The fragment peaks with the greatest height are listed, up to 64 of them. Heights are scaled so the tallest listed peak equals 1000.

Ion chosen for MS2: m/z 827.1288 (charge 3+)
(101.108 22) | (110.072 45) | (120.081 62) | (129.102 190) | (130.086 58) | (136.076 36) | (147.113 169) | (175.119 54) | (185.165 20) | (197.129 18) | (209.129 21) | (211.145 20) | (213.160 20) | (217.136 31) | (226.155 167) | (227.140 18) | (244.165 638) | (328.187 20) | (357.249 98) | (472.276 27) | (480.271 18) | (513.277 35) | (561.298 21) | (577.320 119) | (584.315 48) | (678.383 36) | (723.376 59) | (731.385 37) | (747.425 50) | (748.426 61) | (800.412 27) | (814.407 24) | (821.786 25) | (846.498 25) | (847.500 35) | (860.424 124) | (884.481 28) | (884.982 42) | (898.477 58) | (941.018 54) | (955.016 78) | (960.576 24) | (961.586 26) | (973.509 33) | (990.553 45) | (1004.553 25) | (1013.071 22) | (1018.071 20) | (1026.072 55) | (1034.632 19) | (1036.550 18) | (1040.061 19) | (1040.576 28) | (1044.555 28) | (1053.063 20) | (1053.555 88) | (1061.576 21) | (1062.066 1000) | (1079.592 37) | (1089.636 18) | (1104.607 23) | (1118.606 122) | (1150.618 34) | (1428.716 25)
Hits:
#1 RINEAFEIATSGRPGPVLVDLPK (99%)
Modified residues: none | Precursor error: +2.1 ppm | Cleavages seen: 14 of 22 | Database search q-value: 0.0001 | Source protein: Acetolactate synthase (NCU07982, V5INN6) | Protein positions: 224-246 | Species: Neurospora crassa | Measured neutral mass: 2478.365 Da | Order taken from the database: R1-E4, T10-R13, P14-G15, P16-V17
Peaks accounted for: b20 2+ (1062.07), y2 (244.17), y1-H2O (129.10), y1 (147.11), y2-H2O (226.16), b7 (860.42), b21 2+ (1118.61), y3 (357.25), b20-NH3 2+ (1053.56), b18 2+ (955.02), F immonium (120.08), b13 2+ (723.38), y1-NH3 (130.09), b17 2+ (898.48), b5 (584.32), b6 (731.39), b4 (513.28), b8 (973.51), b9 (1044.56), b15 2+ (800.41), y4 (472.28), b19 2+ (1004.55), b13-NH3 (1428.72), K immonium (101.11), b20-H2O 2+ (1053.06), internal LP (211.15), internal VL (213.16), internal VL-CO (185.17), internal LVD (328.19), y10 (1034.63), y20-NH3 2+ (1040.06), y2-NH3 (227.14), internal PV (197.13)

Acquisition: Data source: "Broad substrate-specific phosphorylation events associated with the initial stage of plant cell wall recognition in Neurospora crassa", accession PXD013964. The specimen is from Neurospora crassa. Experimental condition: strain: FGSC 2489; genotype: wild type; medium: Vogel's salts, pre-grown on 2% sucrose; treatment: glucomannodextrins; dose: 2 mM; time: 2 minute. Proteins were proteolysed with trypsin. Source instrument: Q Exactive.